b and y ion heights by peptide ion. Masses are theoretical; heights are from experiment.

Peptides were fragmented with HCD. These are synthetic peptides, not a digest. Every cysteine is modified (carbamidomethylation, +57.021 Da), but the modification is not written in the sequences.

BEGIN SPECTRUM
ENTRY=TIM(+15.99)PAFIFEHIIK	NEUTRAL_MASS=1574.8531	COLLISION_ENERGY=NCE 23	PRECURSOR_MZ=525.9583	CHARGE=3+
147.11   3 y1
187.14   42 y3(2+)
215.14   21 b2
260.20   2 y2
362.17   7 b3
393.73   3 y6(2+)
510.34   2 y4
523.81   2 y8(2+)
530.26   1 b5
559.32   2 y9(2+)
607.85   38 y10(2+)
639.38   3 y5
677.33   5 b6
681.37   100 y11(2+)
786.45   7 y6
790.42   2 b7
899.53   2 y7
1046.60   2 y8
END SPECTRUM

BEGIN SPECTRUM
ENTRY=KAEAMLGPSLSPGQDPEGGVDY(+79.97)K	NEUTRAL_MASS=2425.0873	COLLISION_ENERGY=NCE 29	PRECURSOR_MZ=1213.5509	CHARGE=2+
147.11   1 y1
200.14   2 b2
329.18   5 b3
390.14   33 y2
400.22   7 b4
505.17   18 y3
531.26   19 b5
604.24   4 y4
644.34   39 b6
661.26   7 y5
684.35   2 b14(2+)
701.37   22 b7
718.28   21 y6
798.42   2 b8
847.32   1 y7
863.37   1 y16(2+)
885.45   6 b9
891.88   2 y17(2+)
944.38   100 y8
998.53   19 b10
1059.40   8 y9
1085.57   36 b11
1113.98   1 y21(2+)
1182.62   2 b12
1239.64   2 b13
1244.48   7 y11
1341.54   25 y12
1367.70   4 b14
1428.57   7 y13
1482.73   18 b15
1541.65   2 y14
1708.82   2 b17
1725.74   4 y16
1765.84   1 b18
1782.76   4 y17
END SPECTRUM

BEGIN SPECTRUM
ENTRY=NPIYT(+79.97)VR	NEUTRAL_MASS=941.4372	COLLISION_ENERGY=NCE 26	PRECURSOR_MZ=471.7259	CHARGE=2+
175.12   21 y1
212.10   18 b2
274.19   51 y2
325.19   34 b3
366.18   5 y5(2+)
414.70   100 y6(2+)
455.20   71 y3
618.26   54 y4
731.35   30 y5
828.40   6 y6
END SPECTRUM

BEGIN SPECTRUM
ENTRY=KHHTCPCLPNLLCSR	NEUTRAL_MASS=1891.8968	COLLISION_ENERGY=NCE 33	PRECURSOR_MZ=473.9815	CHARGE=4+
175.12   19 y1
211.59   2 y3(2+)
262.15   16 y2
266.16   4 b2
268.14   3 y4(2+)
332.65   2 b5(2+)
381.18   2 b6(2+)
403.22   3 b3
422.18   100 y3
430.23   4 y7(2+)
461.19   33 b7(2+)
517.74   46 b8(2+)
535.27   55 y4
566.26   6 b9(2+)
623.28   23 b10(2+)
648.35   18 y5
664.30   5 b5
679.83   5 b11(2+)
762.39   8 y6
859.45   4 y7
921.38   3 b7
1034.47   10 b8
END SPECTRUM

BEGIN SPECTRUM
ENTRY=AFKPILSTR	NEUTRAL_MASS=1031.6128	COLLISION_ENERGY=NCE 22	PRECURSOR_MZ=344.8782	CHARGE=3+
175.12   5 y1
182.10   2 y3(2+)
219.11   5 b2
238.65   5 y4(2+)
276.17   18 y2
335.72   1 b6(2+)
343.71   11 y6(2+)
347.21   2 b3
363.20   100 y3
407.76   24 y7(2+)
444.26   3 b4
476.28   33 y4
481.30   9 y8(2+)
557.34   46 b5
589.37   3 y5
670.43   3 b6
686.42   36 y6
END SPECTRUM

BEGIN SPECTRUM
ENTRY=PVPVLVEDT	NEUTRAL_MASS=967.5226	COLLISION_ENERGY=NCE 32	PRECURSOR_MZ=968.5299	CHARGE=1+
120.07   2 y1
197.13   100 b2
235.09   2 y2
294.18   19 b3
364.14   5 y3
393.25   31 b4
463.20   3 y4
506.33   29 b5
576.29   4 y5
605.40   8 b6
734.44   2 b7
772.41   21 y7
849.47   1 b8
END SPECTRUM

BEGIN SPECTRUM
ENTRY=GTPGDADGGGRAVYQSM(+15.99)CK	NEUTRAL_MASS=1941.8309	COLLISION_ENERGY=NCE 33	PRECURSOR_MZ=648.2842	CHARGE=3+
147.11   7 y1
159.08   14 b2
307.14   18 y2
313.15   5 b4
454.18   4 y3
541.21   7 y4
636.79   4 y11(2+)
665.31   50 y12(2+)
669.27   4 y5
722.82   36 y13(2+)
758.34   36 y14(2+)
815.85   32 y15(2+)
832.33   11 y6
844.36   100 y16(2+)
892.89   43 y17(2+)
END SPECTRUM

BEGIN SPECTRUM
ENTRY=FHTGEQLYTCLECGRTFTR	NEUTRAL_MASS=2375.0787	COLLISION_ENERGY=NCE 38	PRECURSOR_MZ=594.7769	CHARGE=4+
175.12   40 y1
285.13   38 b2
386.18   10 b3
443.20   4 b4
449.22   23 y7(2+)
513.74   21 y8(2+)
524.28   10 y4
539.25   5 b9(2+)
570.28   29 y9(2+)
572.25   15 b5
650.30   55 y10(2+)
700.30   38 b6
700.82   100 y11(2+)
782.36   45 y12(2+)
813.39   25 b7
838.90   8 y13(2+)
976.45   5 b8
END SPECTRUM